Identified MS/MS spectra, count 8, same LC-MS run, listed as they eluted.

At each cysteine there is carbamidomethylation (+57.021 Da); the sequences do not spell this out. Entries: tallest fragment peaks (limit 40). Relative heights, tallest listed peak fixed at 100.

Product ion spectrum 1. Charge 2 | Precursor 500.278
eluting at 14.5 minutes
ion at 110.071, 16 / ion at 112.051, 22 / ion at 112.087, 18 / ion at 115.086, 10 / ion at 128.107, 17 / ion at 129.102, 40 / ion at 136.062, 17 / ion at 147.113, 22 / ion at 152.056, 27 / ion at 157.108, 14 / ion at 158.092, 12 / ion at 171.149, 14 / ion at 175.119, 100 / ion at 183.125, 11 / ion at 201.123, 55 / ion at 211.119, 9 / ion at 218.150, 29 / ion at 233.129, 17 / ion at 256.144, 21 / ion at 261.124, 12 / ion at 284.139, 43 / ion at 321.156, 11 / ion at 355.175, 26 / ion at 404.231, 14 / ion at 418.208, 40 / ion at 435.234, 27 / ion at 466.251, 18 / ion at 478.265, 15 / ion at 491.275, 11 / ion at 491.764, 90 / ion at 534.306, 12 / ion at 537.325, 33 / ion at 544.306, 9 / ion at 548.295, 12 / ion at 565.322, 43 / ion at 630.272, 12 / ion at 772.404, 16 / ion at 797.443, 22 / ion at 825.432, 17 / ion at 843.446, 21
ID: RATHVPYR (prob. 99%)
Modified residues: none | Elemental formula: C44H70N16O11 | Calculated monoisotopic mass: 998.5410 Da | Intensity explained: 59% | From protein: Kinesin-like protein KIF21A (KIF21A, Q7Z4S6) | Precursor neutral mass: 998.541 Da | Order not fixed by the main ion series: T3-H4, P6-Y7
Labelled peaks:
| m/z | ion |
|---|---|
| 110.071 | imm(H) |
| 112.087 | imm(R-NH3) |
| 157.108 | y1-H2O |
| 158.092 | y1-NH3 |
| 175.119 | y1 |
| 211.119 | b2-NH3 |
| 233.129 | internal PY-CO |
| 261.124 | internal PY |
| 321.156 | y2-NH3 |
| 418.208 | y3-NH3 |
| 435.234 | y3 |
| 466.251 | b4 |
| 491.275 | prec-H2O^2 |
| 491.764 | prec-NH3^2 |
| 534.306 | y4 |
| 537.325 | a5 |
| 548.295 | b5-NH3 |
| 565.322 | b5 |
| 772.404 | y6 |
| 797.443 | a7 |
| 825.432 | b7 |
| 843.446 | y7 |

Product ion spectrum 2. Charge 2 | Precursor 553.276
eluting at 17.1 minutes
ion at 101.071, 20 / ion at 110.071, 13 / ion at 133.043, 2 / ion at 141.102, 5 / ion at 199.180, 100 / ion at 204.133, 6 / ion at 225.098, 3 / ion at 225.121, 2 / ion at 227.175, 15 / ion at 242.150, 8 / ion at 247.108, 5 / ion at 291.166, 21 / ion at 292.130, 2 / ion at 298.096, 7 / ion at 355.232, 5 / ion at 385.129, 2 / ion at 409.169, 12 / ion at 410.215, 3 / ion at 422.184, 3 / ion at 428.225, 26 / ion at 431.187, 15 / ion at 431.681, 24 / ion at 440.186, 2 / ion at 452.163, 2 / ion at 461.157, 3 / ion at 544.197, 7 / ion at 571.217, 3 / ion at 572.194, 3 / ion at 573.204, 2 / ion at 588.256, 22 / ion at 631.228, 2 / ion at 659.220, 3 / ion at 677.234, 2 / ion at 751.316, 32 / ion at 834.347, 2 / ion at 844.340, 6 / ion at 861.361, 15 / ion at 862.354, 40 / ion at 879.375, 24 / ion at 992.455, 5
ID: LIQYCHSKG (prob. 99%)
Modified residues: only the fixed ones | Elemental formula: C48H76N14O14S | Calculated monoisotopic mass: 1104.5386 Da | Intensity explained: 88% | Precursor neutral mass: 1104.537 Da | Order not fixed by the main ion series: K8-G9
Labelled peaks:
| m/z | ion |
|---|---|
| 101.071 | imm(Q) |
| 110.071 | imm(H) |
| 133.043 | imm(C(cam)) |
| 199.180 | a2 |
| 204.133 | y2 |
| 225.098 | internal HS |
| 227.175 | b2 |
| 242.150 | internal IQ |
| 291.166 | y3 |
| 292.130 | internal QY |
| 298.096 | internal CH |
| 355.232 | b3 |
| 385.129 | internal CHS |
| 410.215 | y4-H2O |
| 428.225 | y4 |
| 431.187 | y7-H2O^2 |
| 431.681 | y7-NH3^2 |
| 440.186 | y7^2 |
| 461.157 | internal YCH |
| 588.256 | y5 |
| 751.316 | y6 |
| 861.361 | y7-H2O |
| 862.354 | y7-NH3 |
| 879.375 | y7 |
| 992.455 | y8 |

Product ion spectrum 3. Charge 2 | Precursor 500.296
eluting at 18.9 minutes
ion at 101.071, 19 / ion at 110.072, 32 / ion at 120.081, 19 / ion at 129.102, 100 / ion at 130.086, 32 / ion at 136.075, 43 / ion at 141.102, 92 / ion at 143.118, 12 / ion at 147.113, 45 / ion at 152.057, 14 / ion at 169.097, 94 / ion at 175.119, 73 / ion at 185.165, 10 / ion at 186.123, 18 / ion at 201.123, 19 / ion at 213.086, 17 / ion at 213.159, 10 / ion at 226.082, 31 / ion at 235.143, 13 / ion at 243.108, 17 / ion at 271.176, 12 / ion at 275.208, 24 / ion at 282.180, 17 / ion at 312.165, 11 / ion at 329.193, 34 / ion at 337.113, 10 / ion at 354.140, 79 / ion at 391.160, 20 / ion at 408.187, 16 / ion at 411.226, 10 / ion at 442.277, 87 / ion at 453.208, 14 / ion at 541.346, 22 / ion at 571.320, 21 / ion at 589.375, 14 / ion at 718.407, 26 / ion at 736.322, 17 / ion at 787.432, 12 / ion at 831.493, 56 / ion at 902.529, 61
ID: PALENSLKK (prob. 99%)
Modified residues: none | Elemental formula: C44H78N12O14 | Calculated monoisotopic mass: 998.5760 Da | Intensity explained: 44% | From protein: Aldo-keto reductase family 1 member C3 (AKR1C3, P42330) | Precursor neutral mass: 998.577 Da | Order not fixed by the main ion series: N5-L7
Labelled peaks:
| m/z | ion |
|---|---|
| 129.102 | y1-H2O |
| 130.086 | y1-NH3 |
| 141.102 | a2 |
| 147.113 | y1 |
| 169.097 | b2 |
| 275.208 | y2 |
| 282.180 | b3 |
| 411.226 | b4 |
| 718.407 | y6 |
| 831.493 | y7 |
| 902.529 | y8 |

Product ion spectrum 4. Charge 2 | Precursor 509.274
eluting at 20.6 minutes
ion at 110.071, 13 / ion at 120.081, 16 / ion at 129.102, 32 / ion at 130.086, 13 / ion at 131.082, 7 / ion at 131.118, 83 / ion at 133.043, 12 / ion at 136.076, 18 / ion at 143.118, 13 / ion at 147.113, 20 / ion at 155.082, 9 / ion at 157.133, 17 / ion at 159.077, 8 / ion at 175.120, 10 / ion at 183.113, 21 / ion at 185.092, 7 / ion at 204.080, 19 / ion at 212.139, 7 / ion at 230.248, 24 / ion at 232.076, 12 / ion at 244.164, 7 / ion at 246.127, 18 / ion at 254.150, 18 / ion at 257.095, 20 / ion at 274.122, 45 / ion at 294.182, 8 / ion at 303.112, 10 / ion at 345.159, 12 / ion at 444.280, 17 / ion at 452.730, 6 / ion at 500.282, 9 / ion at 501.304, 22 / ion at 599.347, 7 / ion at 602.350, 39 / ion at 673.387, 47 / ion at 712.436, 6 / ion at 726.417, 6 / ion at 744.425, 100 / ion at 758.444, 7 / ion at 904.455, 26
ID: LCAATGPSIK (prob. 99%)
Modified residues: only the fixed ones | Elemental formula: C43H76N12O14S | Calculated monoisotopic mass: 1016.5325 Da | Intensity explained: 62% | From protein: Small ribosomal subunit protein RACK1 (RACK1, P63244) | Precursor neutral mass: 1016.533 Da | Order not fixed by the main ion series: P7-I9
Labelled peaks:
| m/z | ion |
|---|---|
| 129.102 | y1-H2O |
| 130.086 | y1-NH3 |
| 131.082 | internal TG-CO |
| 133.043 | imm(C(cam)) |
| 147.113 | y1 |
| 155.082 | internal GP |
| 159.077 | internal TG |
| 185.092 | internal PS |
| 204.080 | internal CA-CO |
| 232.076 | internal CA |
| 246.127 | a2 |
| 274.122 | b2 |
| 303.112 | internal CAA |
| 345.159 | b3 |
| 444.280 | y4 |
| 452.730 | y9^2 |
| 501.304 | y5 |
| 602.350 | y6 |
| 673.387 | y7 |
| 726.417 | y8-H2O |
| 744.425 | y8 |
| 904.455 | y9 |

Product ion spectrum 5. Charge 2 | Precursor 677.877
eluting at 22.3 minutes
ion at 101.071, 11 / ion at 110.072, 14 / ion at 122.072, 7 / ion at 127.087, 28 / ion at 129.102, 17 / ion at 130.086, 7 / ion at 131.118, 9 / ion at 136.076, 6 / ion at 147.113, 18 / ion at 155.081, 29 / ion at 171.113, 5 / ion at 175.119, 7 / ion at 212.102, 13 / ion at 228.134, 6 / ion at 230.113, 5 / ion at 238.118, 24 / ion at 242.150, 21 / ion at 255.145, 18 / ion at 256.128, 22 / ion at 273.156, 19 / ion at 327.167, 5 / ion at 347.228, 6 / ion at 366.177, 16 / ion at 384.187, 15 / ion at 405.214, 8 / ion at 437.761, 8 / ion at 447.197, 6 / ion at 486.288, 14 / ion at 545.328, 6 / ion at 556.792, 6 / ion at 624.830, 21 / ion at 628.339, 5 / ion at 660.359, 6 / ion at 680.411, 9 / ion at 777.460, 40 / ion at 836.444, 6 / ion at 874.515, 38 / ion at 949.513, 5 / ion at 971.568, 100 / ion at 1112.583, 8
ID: GPTQPPPPHVSIK (prob. 99%)
Modified residues: none | Elemental formula: C62H99N17O17 | Calculated monoisotopic mass: 1353.7405 Da | Intensity explained: 73% | From protein: Ras-responsive element-binding protein 1 (RREB1, Q92766) | Precursor neutral mass: 1353.739 Da | Order not fixed by the main ion series: G1-P2, P8-V10, S11-I12
Labelled peaks:
| m/z | ion |
|---|---|
| 101.071 | imm(Q) |
| 110.072 | imm(H) |
| 127.087 | a2 |
| 129.102 | y1-H2O |
| 130.086 | y1-NH3 |
| 147.113 | y1 |
| 155.081 | b2 |
| 212.102 | internal TQ-H2O |
| 228.134 | a3 |
| 230.113 | internal TQ |
| 238.118 | b3-H2O |
| 256.128 | b3 |
| 327.167 | internal PTQ |
| 347.228 | y3 |
| 366.177 | b4-H2O |
| 384.187 | b4 |
| 437.761 | y8^2 |
| 486.288 | y9^2 |
| 680.411 | y6 |
| 777.460 | y7 |
| 874.515 | y8 |
| 971.568 | y9 |

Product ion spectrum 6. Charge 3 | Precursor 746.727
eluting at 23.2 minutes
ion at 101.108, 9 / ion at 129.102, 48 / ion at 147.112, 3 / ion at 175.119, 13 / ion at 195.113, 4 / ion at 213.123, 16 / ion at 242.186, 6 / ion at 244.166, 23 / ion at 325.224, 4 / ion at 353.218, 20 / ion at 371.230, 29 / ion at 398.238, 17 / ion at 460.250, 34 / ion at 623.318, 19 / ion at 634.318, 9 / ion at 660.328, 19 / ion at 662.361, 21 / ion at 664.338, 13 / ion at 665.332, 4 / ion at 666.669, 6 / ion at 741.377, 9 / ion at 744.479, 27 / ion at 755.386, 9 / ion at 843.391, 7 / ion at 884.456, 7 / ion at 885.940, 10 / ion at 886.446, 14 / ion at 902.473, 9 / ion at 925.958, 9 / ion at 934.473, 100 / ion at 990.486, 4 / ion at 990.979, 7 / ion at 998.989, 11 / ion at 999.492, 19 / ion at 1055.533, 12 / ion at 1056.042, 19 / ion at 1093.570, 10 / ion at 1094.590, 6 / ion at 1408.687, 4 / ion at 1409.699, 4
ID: KLEPGGFGEKPVRPGGGDTSPR (prob. 90%)
Modified residues: none | Elemental formula: C97H156N30O31 | Calculated monoisotopic mass: 2237.1553 Da | Intensity explained: 61% | From protein: Protein PRRC2B (PRRC2B, Q5JSZ5) | Precursor neutral mass: 2237.159 Da | Order not fixed by the main ion series: G5-F7, G8-E9, K10-V12, P14-D18, T19-P21
Labelled peaks:
| m/z | ion |
|---|---|
| 101.108 | a1 |
| 175.119 | y1 |
| 242.186 | b2 |
| 325.224 | internal KPV |
| 353.218 | b3-H2O |
| 371.230 | b3 |
| 460.250 | y4 |
| 623.318 | y19^3 |
| 662.361 | y13^2 |
| 755.386 | y15^2 |
| 843.391 | y9 |
| 885.940 | y18^2 |
| 886.446 | y18^2+i |
| 925.958 | y19-NH3^2 |
| 934.473 | y19^2 |
| 990.486 | y20-NH3^2 |
| 990.979 | y20-NH3^2+i |
| 998.989 | y20^2 |
| 999.492 | y10 |
| 1055.533 | y21^2 |
| 1056.042 | y21^2+i |

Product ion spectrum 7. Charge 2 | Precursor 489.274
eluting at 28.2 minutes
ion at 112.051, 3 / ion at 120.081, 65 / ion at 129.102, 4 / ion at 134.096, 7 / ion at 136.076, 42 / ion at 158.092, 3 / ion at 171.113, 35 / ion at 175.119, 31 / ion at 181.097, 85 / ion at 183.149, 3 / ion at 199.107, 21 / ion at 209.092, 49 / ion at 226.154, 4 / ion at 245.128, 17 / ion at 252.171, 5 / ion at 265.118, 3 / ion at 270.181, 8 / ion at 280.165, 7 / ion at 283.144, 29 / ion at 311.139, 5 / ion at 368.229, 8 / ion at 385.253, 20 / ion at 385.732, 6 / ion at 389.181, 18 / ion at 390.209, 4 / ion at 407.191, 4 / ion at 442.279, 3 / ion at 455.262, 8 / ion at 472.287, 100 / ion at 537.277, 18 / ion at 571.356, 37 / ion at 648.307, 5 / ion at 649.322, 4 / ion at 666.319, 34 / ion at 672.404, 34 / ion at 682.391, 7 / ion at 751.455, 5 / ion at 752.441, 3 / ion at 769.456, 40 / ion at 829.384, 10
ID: [Gln->pyro-Glu]-QPPTVSPIR (prob. 99%)
Modified residues: cyclisation to pyroglutamate on the N-terminus | Elemental formula: C44H72N12O13 | Calculated monoisotopic mass: 976.5342 Da | Intensity explained: 62% | From protein: 28S rRNA (cytosine(4447)-C(5))-methyltransferase (NOP2, P46087) | Precursor neutral mass: 976.533 Da | Order not fixed by the main ion series: Q1-P2, P7-I8
Labelled peaks:
| m/z | ion |
|---|---|
| 158.092 | y1-NH3 |
| 171.113 | internal PT-CO |
| 175.119 | y1 |
| 181.097 | a2 |
| 199.107 | internal PT |
| 209.092 | b2 |
| 368.229 | y3-NH3 |
| 385.253 | y3 |
| 389.181 | b4-H2O |
| 407.191 | b4 |
| 455.262 | y4-NH3 |
| 472.287 | y4 |
| 571.356 | y5 |
| 672.404 | y6 |
| 769.456 | y7 |

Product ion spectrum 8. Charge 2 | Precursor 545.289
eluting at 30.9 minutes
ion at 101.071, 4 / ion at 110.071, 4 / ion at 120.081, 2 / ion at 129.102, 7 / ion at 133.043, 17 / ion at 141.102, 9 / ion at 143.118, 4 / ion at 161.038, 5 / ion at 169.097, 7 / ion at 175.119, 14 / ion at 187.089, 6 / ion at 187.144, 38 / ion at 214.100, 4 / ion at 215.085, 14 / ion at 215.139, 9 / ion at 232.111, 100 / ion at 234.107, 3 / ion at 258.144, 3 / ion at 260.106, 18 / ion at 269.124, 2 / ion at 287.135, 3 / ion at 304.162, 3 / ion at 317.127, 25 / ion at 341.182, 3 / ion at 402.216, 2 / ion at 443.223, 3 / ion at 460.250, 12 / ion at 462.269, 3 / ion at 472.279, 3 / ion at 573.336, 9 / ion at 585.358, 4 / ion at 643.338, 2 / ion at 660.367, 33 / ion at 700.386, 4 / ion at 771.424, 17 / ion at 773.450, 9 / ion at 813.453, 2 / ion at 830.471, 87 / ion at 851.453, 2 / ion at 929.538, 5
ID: CVGLSIGVER (prob. 99%)
Modified residues: only the fixed ones | Elemental formula: C45H80N14O15S | Calculated monoisotopic mass: 1088.5648 Da | Intensity explained: 69% | Precursor neutral mass: 1088.563 Da | Order not fixed by the main ion series: G7-V8
Labelled peaks:
| m/z | ion |
|---|---|
| 133.043 | a1 |
| 175.119 | y1 |
| 232.111 | a2 |
| 258.144 | internal GLS |
| 260.106 | b2 |
| 287.135 | y2-NH3 |
| 304.162 | y2 |
| 317.127 | b3 |
| 443.223 | y4-NH3 |
| 460.250 | y4 |
| 573.336 | y5 |
| 643.338 | y6-NH3 |
| 660.367 | y6 |
| 773.450 | y7 |
| 813.453 | y8-NH3 |
| 830.471 | y8 |
| 929.538 | y9 |

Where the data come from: Taxonomy: Homo sapiens. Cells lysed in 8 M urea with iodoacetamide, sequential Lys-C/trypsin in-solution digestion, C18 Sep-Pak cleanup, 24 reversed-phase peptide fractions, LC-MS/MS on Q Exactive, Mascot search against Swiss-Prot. Sample details: run type: fraction series; strain: MHCC97H; material: cells; health: hepatocellular carcinoma; method: Q Exactive, data-dependent LC-MS/MS. MS/MS fragmentation: HCD.